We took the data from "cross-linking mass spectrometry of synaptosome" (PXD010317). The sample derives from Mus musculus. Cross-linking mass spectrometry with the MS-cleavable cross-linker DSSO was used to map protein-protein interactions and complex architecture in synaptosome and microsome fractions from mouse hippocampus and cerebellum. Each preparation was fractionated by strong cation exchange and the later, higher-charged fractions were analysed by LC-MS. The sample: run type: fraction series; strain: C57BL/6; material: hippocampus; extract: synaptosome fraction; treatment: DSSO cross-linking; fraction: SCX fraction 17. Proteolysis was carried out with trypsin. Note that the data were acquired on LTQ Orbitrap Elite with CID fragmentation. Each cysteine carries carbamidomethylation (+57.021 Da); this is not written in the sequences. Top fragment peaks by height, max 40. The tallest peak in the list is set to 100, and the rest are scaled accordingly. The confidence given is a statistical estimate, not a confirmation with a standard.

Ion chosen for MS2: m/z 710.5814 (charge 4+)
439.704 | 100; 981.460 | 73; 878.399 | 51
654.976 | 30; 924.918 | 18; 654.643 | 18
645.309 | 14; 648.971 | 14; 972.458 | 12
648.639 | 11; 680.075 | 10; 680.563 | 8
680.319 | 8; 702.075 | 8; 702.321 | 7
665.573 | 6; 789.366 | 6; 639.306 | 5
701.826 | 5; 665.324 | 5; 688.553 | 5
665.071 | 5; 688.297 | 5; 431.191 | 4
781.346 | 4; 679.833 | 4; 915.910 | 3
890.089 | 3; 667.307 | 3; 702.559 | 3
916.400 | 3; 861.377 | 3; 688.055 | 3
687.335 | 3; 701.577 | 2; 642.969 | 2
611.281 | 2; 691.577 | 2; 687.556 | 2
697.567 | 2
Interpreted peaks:
| m/z | ion |
|---|---|
| 439.704 | y7^2 |
| 981.460 | b18^2 |
| 878.399 | y7 |
| 654.976 | b18^3 isotope |
| 924.918 | b17^2 |
| 654.643 | b18^3 |
| 972.458 | b9 |
| 789.366 | y20^3 |
| 431.191 | y7-NH3^2 |
| 781.346 | y6 |
| 915.910 | b17-H2O^2 |
| 667.307 | y5 |
| 916.400 | b17-NH3^2 |
| 861.377 | y7-NH3 |
Peptide candidates:
  GDSTLPMNRNPLHNEDGLPNNDQYK (good)
Molecular formula: C118H183N37O43S | Calculated monoisotopic mass: 2838.2991 Da | Mass error: -0.9 ppm | Matched intensity: 70% | Bond coverage: 6 of 24 | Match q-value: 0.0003 | Protein: Glutamate receptor ionotropic, NMDA 2A (Grin2a, P35436) | Position in protein: 1161-1185 | Neutral mass: 2838.296 Da | Order not fixed by the main ion series: G1-L5, P6-R9, N10-G17, N21-K25